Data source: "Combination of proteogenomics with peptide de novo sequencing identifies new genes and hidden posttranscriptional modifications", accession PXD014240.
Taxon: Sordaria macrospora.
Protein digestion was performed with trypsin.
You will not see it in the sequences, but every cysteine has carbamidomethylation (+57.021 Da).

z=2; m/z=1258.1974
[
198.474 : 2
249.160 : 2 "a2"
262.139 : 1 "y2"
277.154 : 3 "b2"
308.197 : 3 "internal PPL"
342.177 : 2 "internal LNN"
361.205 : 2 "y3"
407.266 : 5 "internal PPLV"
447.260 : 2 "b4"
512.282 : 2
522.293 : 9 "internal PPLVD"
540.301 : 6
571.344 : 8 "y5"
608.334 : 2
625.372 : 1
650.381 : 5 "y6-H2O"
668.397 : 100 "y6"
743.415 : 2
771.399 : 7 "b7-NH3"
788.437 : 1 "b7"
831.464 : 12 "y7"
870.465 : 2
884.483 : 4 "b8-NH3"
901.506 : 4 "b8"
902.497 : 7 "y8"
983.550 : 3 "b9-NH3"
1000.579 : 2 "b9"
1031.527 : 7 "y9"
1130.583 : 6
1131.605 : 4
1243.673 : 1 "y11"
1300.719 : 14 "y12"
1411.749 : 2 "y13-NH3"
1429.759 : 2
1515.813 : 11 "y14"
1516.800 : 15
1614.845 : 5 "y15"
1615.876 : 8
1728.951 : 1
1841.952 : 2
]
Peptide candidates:
- YLLGLNNLVSQGIVEAYPPLVDK, confident
Modified residues: none
Formula: C117H187N27O34
Matched intensity: 81%
Backbone bonds with an ion: 14 of 22
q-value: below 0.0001
Source protein: Methionine aminopeptidase 2 (SMACR_05580, A0A8S8ZGL3)
Residues: 388-410
Neutral mass: 2514.380 Da
Order taken from the database: Y1-L2, L3-G4, L5-N7, S10-Q11, I13-V14, P19-L20, D22-K23